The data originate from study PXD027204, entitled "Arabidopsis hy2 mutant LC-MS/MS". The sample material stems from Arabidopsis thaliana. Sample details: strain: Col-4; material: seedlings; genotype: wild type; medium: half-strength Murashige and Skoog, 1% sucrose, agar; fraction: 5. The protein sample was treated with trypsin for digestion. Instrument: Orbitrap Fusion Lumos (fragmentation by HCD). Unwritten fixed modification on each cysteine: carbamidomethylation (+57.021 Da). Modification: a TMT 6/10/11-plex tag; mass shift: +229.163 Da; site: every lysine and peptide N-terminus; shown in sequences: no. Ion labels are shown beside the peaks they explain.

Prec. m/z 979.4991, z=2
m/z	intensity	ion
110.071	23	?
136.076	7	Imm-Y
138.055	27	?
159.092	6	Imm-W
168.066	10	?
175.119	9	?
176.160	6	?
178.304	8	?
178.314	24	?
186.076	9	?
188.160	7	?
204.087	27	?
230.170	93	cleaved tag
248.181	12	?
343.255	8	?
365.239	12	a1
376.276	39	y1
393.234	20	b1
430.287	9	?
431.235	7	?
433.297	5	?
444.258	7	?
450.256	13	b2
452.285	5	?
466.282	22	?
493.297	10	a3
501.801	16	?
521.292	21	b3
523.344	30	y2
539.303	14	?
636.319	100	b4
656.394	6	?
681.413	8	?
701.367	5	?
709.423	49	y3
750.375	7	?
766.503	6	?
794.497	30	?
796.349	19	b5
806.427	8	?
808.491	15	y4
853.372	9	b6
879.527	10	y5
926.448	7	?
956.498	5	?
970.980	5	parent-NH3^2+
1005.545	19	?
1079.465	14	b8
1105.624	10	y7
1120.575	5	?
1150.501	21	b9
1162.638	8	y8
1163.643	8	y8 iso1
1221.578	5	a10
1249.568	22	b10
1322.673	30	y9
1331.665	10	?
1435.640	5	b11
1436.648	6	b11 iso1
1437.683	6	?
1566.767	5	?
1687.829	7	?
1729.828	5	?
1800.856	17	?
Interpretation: YGAN[+0.9840]CGPEAVWFK
Confidence: 99%
Molecular formula: C85[13C]8H134N18[15N]2O24S | Monoisotopic mass: 1956.9810 Da | Precursor error: +1.4 ppm | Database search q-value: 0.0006 | Observed mass: 1956.984 Da | Order not shown by the fragments: P7-E8